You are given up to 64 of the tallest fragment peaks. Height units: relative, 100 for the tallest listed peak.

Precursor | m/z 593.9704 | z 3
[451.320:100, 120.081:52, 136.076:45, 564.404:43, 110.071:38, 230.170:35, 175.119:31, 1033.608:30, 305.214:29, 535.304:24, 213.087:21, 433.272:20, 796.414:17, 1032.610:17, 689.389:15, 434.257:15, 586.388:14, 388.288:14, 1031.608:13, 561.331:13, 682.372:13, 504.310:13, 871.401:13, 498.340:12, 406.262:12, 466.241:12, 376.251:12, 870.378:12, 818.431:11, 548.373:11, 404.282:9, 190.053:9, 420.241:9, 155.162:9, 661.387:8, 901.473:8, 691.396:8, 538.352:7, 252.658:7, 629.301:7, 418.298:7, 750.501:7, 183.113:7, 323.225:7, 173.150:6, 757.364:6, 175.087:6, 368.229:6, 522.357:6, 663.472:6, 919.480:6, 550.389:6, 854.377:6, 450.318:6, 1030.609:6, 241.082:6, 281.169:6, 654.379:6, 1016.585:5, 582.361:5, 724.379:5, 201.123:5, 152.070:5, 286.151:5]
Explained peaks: y1 +R 175.119 | y3 +YQ 466.241 | y4 +Y 629.301 | y5 +Q 757.364 | y6 +N 871.401 | b1 +(+304.21)-T 406.262 | b2 +E 535.304 | b3 +F 682.372 | b4 +N 796.414 | y2-NH3 286.151 | y6-NH3 854.377 | a3 654.379 | imm F 120.081 | imm Y 136.076 | intact tag 305.214
Likeliest peptide: (+304.21)-TEFNLNQYYQR (99%)
PTMs: a TMTpro tag on the N-terminus
Formula: C74[13C]7H119N19[15N]2O24
Intensity explained: 30%
Cleavages seen: 9 of 10
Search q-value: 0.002
Protein match: Collagen alpha-1(XII) chain (COL12A1, Q99715)
Protein positions: 190-200
Residues the ladder does not order: Y9-Q10
Apparently also in the isolation window: (+304.21)-QAGQETLSVLK(+304.21) (3+, m/z 594.69): y1 451.320 | b2 504.310 | b3 561.331 | y2 564.404 | y3 663.472 | b4 689.389 | y4 750.501 | b5 818.431 | b6 919.480

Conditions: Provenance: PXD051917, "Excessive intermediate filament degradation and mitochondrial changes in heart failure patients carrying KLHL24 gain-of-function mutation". The analysed material came from Homo sapiens. Proteolysis: trypsin. The mass spectrometer used was Orbitrap Exploris 480, with HCD as the fragmentation method.